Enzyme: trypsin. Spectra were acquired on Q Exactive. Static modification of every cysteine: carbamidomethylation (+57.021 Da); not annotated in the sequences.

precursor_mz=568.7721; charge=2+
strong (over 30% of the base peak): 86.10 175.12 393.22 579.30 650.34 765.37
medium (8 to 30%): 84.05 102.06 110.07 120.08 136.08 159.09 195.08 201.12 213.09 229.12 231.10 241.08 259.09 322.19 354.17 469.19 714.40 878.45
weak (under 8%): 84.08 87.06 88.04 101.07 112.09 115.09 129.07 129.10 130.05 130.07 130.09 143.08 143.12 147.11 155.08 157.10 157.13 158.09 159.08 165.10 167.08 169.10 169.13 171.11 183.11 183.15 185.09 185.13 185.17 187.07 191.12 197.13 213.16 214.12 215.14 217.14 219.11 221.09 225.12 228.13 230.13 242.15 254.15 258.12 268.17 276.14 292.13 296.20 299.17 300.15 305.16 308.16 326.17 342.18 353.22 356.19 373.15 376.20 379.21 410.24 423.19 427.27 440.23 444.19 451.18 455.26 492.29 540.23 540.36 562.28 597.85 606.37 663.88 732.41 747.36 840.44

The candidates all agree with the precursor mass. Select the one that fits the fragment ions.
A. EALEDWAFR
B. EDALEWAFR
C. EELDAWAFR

C, i.e. EELDAWAFR.

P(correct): 99%
Assignments: Imm-E-H2O 84.05, Imm-L/I 86.10, Imm-D 88.04, a1+ 102.06, Imm-R-NH3 112.09, Imm-F 120.08, y1-NH3+ 158.09, int DA-CO 159.08, Imm-W 159.09, y1+ 175.12, int DA 187.07, int AF-CO 191.12, int LD-CO 201.12, int AF 219.11, int LD 229.12, a2+ 231.10, b2-H2O+ 241.08, int AW 258.12, b2+ 259.09, int LDA 300.15, y2-NH3+ 305.16, y2+ 322.19, b3-H2O+ 354.17, int DAW 373.15, y3-NH3+ 376.20, y3+ 393.22, int DAWA 444.19, b4-H2O+ 469.19, b5-H2O+ 540.23, y4-NH3+ 562.28, y4+ 579.30, y5+ 650.34, y6-H2O+ 747.36, y6+ 765.37, y7+ 878.45